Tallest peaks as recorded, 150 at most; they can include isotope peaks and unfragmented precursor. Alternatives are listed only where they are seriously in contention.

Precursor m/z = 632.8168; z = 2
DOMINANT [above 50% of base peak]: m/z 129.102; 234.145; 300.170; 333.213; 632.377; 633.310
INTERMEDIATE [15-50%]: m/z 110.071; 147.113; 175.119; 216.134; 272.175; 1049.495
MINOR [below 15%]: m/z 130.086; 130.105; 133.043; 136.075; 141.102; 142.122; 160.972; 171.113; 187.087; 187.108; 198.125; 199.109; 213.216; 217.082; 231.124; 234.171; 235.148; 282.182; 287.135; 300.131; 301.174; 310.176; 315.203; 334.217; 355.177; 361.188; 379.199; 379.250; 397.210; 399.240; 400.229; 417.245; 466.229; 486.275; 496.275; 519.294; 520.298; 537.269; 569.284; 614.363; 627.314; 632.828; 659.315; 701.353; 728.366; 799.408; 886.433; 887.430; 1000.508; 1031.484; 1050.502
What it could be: {"SKYSATMVSYK": "high, 99%"}
Formula: C56H89N13O18S
Calculated mass: 1263.6169 Da
Precursor error: +1.7 ppm
Matched intensity: 31%
Order taken from the database: S1-K2
Fragment assignments:
y(1)-H2O	129.10
y(1)-NH3	130.09
y(1)-H2O iso1	130.11
immonium Y	136.08
y(1)	147.11
b(2)-H2O	198.13
b(2)-NH3	199.11
b(2)	216.13
y(2)	310.18
b(3)-H2O	361.19
b(3)	379.20
y(3)	397.21
b(4)	466.23
y(4)	496.28
b(5)	537.27
y(5)	627.31
y(6)	728.37
y(7)	799.41
y(8)	886.43
y(8) iso1	887.43
y(9)-H2O	1031.48
y(9)	1049.50
y(9) iso1	1050.50

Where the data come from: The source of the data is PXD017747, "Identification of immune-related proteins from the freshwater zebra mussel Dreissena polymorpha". The sample is from Dreissena polymorpha. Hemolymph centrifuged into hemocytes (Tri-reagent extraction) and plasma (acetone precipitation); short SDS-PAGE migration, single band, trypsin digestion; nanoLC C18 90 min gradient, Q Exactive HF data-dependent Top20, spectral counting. Peptides were generated by digestion with trypsin. Spectrometer: Q Exactive HF.